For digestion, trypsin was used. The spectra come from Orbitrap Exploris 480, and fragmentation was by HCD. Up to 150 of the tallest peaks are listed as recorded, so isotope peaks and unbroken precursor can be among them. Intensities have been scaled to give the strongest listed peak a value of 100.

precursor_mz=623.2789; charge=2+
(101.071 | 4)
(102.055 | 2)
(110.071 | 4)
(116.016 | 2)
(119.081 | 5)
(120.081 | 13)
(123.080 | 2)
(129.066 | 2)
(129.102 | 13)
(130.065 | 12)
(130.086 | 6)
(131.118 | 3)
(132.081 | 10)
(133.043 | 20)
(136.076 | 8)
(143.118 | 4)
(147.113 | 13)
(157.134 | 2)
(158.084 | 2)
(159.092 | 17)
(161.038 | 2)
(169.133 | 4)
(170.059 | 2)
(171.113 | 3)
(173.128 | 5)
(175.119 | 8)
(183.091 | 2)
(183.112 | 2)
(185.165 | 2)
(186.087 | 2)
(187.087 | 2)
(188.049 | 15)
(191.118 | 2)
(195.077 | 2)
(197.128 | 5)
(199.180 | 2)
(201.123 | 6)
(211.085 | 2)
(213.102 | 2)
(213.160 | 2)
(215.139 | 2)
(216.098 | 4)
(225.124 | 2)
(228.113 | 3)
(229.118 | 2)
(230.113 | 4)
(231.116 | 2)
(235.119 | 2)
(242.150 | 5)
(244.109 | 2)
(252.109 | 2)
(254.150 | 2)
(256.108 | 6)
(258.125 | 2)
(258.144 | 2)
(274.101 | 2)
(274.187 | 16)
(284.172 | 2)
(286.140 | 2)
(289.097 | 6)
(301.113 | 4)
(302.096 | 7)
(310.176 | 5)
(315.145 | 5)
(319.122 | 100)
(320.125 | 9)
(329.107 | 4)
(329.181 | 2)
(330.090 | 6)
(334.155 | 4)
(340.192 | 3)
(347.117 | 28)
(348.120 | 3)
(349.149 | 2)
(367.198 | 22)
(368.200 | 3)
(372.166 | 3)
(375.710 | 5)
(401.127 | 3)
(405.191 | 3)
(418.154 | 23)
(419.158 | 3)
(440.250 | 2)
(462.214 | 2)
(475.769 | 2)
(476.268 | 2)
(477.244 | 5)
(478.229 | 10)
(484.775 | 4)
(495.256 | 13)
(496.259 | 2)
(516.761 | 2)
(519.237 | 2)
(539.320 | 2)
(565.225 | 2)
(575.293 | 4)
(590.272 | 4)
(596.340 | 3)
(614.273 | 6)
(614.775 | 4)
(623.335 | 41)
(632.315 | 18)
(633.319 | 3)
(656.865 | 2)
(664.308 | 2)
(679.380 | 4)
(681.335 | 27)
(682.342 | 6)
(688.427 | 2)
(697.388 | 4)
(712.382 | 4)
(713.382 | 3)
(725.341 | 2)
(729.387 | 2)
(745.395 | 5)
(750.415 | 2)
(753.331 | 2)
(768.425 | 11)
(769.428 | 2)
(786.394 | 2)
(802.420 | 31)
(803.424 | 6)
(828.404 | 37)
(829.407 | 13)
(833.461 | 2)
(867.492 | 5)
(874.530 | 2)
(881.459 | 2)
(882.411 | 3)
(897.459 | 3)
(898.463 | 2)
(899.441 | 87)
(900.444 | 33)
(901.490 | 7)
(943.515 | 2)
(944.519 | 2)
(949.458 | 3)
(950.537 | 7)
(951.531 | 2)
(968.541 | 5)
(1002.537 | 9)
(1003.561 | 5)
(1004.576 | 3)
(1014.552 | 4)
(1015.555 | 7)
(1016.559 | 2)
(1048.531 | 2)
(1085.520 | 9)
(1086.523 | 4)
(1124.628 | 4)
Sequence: C[Carbamidomethyl]WAFWQGYK, firm, 99%
Modifications: carbamidomethylation on C1
Formula: C61H76N14O13S
Explained intensity: 56%
Bond coverage: 8 of 8
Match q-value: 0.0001
Residues whose order the peaks leave open: none
Assigned peaks: y1 +K at 147.11, y2 +Y at 310.18, y3 +G at 367.20, y4 +Q at 495.26, y5 +W at 681.34, y6 +F at 828.40, y7 +A at 899.44, y8 +W at 1085.52, b2 +C[Carbamidomethyl]W at 347.12, b3 +A at 418.15, b4 +F at 565.23, y1-H2O at 129.10, y1-NH3 at 130.09, y4-H2O at 477.24, y4-NH3 at 478.23, y5-NH3 at 664.31, y7-NH3 at 882.41, b2-H2O at 329.11, a1 at 133.04, a2 at 319.12, parent-H2O 2+ at 614.27, internal-QG at 186.09, internal-WA at 258.13, internal-WQ at 315.15, internal-FW at 334.16, internal-QGY at 349.15, internal-WQG at 372.17, internal-WAF at 405.19, internal-FWQ at 462.21, internal-FWQG at 519.24, Imm-Q at 101.07, Imm-F at 120.08, Imm-Y at 136.08, Imm-W at 159.09, a2 M+1 at 320.13, b2 M+1 at 348.12, y3 M+1 at 368.20, b3 M+1 at 419.16, y4 M+1 at 496.26, parent-H2O 2+ M+1 at 614.78, y5 M+1 at 682.34, y6 M+1 at 829.41, y7 M+1 at 900.44, y8 M+1 at 1086.52